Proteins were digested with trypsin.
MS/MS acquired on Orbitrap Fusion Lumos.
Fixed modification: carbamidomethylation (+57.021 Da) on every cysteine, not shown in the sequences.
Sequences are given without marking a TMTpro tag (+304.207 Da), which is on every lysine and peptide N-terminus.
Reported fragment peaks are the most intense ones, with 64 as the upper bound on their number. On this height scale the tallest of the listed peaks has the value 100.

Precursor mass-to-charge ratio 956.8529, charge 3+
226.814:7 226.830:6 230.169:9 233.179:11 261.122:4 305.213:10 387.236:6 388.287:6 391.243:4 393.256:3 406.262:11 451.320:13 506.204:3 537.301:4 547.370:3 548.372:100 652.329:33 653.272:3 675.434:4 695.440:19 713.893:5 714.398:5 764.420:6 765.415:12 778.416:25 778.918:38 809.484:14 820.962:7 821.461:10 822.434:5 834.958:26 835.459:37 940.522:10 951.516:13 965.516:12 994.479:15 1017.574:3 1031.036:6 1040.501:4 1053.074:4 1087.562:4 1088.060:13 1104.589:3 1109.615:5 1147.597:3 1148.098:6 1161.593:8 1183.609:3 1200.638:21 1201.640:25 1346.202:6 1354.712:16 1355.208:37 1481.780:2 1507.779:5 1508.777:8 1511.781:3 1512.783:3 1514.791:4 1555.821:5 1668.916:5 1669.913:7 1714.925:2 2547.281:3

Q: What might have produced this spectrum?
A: TMDIGGDKELPYMNFPK [99%]

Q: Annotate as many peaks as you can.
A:
| m/z | ion |
|---|---|
| 261.122 | internal PY |
| 305.213 | cleaved tag |
| 406.262 | b1 |
| 451.320 | y1 |
| 506.204 | internal PYMN |
| 537.301 | b2 |
| 548.372 | y2 |
| 652.329 | b3 |
| 653.272 | internal PYMNF |
| 675.434 | internal KEL |
| 695.440 | y3 |
| 713.893 | b8++ |
| 714.398 | b8++ isotope |
| 765.415 | b4 |
| 778.416 | b9++ |
| 778.918 | b9++ isotope |
| 809.484 | y4 |
| 822.434 | b5 |
| 834.958 | b10++ |
| 835.459 | b10++ isotope |
| 940.522 | y5 |
| 994.479 | b7 |
| 1087.562 | b14++ |
| 1183.609 | y7-NH3 |
| 1200.638 | y7 |
| 1201.640 | y7 isotope |
| 1555.821 | b9 |
| 1668.916 | b10 |
| 1669.913 | b10 isotope |

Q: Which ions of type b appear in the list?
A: b1, b2, b3, b4, b5, b7, b8, b9, b10 and b14.

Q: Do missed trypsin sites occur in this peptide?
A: Missed cleavage count: 1; located after K8.